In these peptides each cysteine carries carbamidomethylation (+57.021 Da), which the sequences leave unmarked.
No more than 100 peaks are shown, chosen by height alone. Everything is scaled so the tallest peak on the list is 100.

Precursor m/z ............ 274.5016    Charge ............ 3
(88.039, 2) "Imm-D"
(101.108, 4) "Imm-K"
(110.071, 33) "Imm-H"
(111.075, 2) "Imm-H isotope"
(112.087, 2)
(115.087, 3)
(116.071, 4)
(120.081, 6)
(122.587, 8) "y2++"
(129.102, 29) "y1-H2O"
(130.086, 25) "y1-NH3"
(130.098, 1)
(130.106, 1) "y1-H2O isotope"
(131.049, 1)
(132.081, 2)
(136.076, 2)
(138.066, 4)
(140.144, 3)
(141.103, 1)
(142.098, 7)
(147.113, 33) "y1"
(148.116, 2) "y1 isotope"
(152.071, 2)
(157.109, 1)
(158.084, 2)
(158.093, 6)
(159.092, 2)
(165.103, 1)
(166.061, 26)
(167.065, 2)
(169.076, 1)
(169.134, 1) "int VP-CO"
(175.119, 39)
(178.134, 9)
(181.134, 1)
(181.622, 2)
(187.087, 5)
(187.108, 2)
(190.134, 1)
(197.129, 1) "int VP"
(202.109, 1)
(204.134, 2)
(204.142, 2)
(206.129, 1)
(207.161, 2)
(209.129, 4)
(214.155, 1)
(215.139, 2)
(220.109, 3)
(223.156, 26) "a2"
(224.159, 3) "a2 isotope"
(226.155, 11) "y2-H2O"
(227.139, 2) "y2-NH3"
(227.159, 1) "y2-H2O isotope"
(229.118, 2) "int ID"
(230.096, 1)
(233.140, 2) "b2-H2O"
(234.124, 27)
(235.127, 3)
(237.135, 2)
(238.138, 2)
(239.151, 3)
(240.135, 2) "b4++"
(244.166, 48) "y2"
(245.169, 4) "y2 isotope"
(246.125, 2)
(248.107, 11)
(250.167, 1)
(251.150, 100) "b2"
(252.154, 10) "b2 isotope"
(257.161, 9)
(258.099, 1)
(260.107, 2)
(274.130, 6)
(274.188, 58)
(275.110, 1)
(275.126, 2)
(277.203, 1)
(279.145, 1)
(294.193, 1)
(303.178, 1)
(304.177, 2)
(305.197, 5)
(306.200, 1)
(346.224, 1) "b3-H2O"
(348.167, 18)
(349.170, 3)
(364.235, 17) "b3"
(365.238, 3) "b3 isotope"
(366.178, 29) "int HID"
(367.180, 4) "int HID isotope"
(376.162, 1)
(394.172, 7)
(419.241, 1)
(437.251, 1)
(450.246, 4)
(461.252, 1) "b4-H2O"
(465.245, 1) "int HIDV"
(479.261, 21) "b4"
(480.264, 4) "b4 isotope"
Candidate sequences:
  LHIDVPK | 0.98
PTMs: none | Calculated mass: 820.4807 Da | Precursor error: +2.8 ppm | Explained intensity: 56% | Cleavages seen: 5 of 6 | Measured neutral mass: 820.483 Da | Stretches of unproven order: L1-H2

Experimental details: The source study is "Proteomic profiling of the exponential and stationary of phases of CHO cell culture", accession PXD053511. Sampled organism(s): Cricetulus griseus. Sample conditions: strain: CHO-K1GS (non-antibody producing); material: cell pellet; medium: CD FortiCHO with 4 mM L-glutamine; treatment: cycloheximide before harvest; dose: 100 µg/ml for 5 min; time: 96 h (exponential phase). Cleaved with trypsin. Fragmentation by HCD; spectra measured on Orbitrap Eclipse.